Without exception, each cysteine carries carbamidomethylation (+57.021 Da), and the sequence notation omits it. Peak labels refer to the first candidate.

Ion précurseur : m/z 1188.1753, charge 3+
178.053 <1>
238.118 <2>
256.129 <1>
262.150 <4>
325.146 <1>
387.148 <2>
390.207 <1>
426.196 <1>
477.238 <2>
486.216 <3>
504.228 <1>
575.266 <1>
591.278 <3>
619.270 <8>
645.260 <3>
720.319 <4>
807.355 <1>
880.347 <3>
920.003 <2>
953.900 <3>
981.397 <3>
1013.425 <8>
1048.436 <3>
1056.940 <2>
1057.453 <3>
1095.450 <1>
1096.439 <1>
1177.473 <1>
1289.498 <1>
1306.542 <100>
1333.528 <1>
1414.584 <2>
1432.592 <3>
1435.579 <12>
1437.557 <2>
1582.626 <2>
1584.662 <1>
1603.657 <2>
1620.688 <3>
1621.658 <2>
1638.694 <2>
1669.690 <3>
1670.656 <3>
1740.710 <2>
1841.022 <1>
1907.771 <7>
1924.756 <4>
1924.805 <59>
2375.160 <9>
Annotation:
238.118 → internal PSA-H2O
256.129 → internal PSA
262.150 → y2
387.148 → b4-H2O
390.207 → y3
477.238 → y4
486.216 → b5-H2O
504.228 → b5
575.266 → b6
591.278 → y5
619.270 → internal PSASFE
645.260 → y11-NH3²⁺
720.319 → y6
880.347 → y7
953.900 → y17-H2O²⁺
981.397 → y8
1013.425 → y18²⁺
1048.436 → b11
1056.940 → y19²⁺
1095.450 → y9
1177.473 → b12
1289.498 → y11-NH3
1306.542 → y11
1333.528 → b14-H2O
1432.592 → b15-H2O
1435.579 → y12
1582.626 → y13
1620.688 → b17-H2O
1621.658 → b17-NH3
1638.694 → b17
1669.690 → y14
1740.710 → y15
1907.771 → y17-NH3
1924.805 → y17
Plausible peptides:
* SETSVANGSQSESSVSTPSASFEPNNTCENSQSR: 99%
Mods: only the fixed ones
Calculated monoisotopic mass: 3561.5034 Da
Precursor mass error: +0.2 ppm
Intensity explained: 88%
Bond coverage: 20 of 33
Source protein: UBX domain-containing protein 4 (UBXN4, Q92575)
Position in protein: 117-150
Organism: Homo sapiens
Measured neutral mass: 3561.504 Da
Order not shown by the fragments: S1-V5, N7-S11, S13-V15, P18-S19, P24-N25, S33-R34

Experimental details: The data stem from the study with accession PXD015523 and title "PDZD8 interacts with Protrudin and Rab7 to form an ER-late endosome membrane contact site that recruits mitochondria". Derived from Homo sapiens. Conditions of this sample: strain: HCT116; material: cells; treatment: DSP crosslinking; extract: immunoprecipitation, on-bead tryptic digest. Protein cleavage by trypsin. Data were collected on Q Exactive Plus. Where isotope peaks gave a fragment's charge, it was converted to its singly charged m/z.